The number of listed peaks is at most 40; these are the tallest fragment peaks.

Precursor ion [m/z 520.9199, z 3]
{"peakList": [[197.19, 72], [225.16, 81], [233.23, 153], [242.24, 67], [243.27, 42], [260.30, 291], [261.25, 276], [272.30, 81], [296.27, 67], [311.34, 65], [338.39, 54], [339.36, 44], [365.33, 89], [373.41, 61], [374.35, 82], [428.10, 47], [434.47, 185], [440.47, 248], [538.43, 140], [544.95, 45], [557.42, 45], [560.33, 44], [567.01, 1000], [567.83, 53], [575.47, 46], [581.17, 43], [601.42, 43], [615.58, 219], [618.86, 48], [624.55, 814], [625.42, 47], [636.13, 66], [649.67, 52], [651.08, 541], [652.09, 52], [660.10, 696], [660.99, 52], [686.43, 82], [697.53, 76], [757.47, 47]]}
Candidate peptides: {"ELADGLEGTDQERK": "good"}
Chemical formula: C63H105N19O27
Monoisotopic mass: 1559.7427 Da
Mass error: -3.1 ppm
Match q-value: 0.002
Source protein: JmjC domain-containing protein (B9G79_01190, A0A1Z3N474)
Species: Bdellovibrio bacteriovorus
Observed mass: 1559.738 Da
Order not fixed by the main ion series: E1-L2, L6-D10, Q11-K14
Labelled peaks: 560.33 (y4) | 538.43 (y9²⁺) | 567.01 (y10²⁺) | 624.55 (y11²⁺) | 660.10 (y12²⁺) | 440.47 (y12³⁺) | 615.58 (y11-H2O²⁺) | 651.08 (y12-H2O²⁺) | 225.16 (b2-H2O)

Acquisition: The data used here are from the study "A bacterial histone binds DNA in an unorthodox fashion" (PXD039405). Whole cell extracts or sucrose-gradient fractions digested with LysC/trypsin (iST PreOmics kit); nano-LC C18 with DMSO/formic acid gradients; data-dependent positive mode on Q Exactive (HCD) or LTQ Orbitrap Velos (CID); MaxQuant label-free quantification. Sample conditions: organism: Bdellovibrio bacteriovorus; material: cells; extract: sucrose gradient top fraction (soluble cytosolic proteins); method: LTQ Orbitrap Velos, CID, 120 min stepped gradient. Protease: trypsin. The fragmentation method was CID. Fragment m/z values are accurate only to about 0.5.